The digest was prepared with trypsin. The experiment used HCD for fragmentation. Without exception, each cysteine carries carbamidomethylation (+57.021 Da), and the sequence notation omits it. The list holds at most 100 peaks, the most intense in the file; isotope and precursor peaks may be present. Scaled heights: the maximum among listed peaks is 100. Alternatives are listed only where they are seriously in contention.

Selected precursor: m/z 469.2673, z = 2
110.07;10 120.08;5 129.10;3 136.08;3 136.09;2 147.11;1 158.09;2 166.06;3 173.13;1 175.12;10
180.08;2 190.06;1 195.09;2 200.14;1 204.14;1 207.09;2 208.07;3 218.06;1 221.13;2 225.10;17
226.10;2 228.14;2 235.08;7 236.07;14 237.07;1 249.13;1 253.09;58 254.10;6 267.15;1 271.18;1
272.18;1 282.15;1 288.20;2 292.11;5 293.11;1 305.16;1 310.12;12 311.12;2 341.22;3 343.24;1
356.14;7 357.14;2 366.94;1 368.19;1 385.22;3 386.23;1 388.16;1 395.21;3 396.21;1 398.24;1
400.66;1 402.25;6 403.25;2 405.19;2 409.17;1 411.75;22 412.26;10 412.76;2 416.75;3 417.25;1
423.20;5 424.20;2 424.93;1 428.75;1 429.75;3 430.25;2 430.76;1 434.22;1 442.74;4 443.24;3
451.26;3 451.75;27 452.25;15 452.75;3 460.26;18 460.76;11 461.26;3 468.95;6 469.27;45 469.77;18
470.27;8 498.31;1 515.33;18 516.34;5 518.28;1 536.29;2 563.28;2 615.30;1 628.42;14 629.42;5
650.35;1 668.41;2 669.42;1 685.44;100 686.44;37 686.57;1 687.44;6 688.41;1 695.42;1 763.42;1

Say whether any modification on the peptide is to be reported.
No reportable modification.

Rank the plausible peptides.
DHGLINLR (confidence 0.99)

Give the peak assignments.
110.07 immonium H; 158.09 y1-NH3+; 175.12 y1+; 195.09 internal HG; 200.14 internal IN-CO; 225.10 a2+; 226.10 a2+ isotope; 228.14 internal IN; 235.08 b2-H2O+; 253.09 b2+; 254.10 b2+ isotope; 271.18 y2-NH3+; 288.20 y2+; 292.11 b3-H2O+; 293.11 b3-H2O+ isotope; 310.12 b3+; 311.12 b3+ isotope; 341.22 internal LIN; 385.22 y3-NH3+; 386.23 y3-NH3+ isotope; 395.21 a4+; 396.21 a4+ isotope; 398.24 internal GLIN; 402.25 y3+; 403.25 y3+ isotope; 405.19 b4-H2O+; 411.75 y7++; 412.26 y7++ isotope; 412.76 y7++ 2nd isotope; 423.20 b4+; 424.20 b4+ isotope; 460.26 p-H2O++; 460.76 p-H2O++ isotope; 461.26 p-H2O++ 2nd isotope; 469.27 p++; 469.77 p++ isotope; 470.27 p++ 2nd isotope; 498.31 y4-NH3+; 515.33 y4+; 516.34 y4+ isotope; 518.28 b5-H2O+; 536.29 b5+; 628.42 y5+; 629.42 y5+ isotope; 668.41 y6-NH3+; 669.42 y6-NH3+ isotope; 685.44 y6+; 686.44 y6+ isotope; 687.44 y6+ 2nd isotope; 763.42 b7+

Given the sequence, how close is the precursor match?
The calculated m/z is 469.2643, so the error is +6.3 ppm.

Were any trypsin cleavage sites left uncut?
Missed sites: 0.

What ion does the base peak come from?
Assignment for m/z 685.44: y6+, i.e. the last 6 residues (GLINLR), charge 1+.

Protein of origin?
Transcriptional adapter 2-alpha (TADA2A, O75478), residues 227 to 234.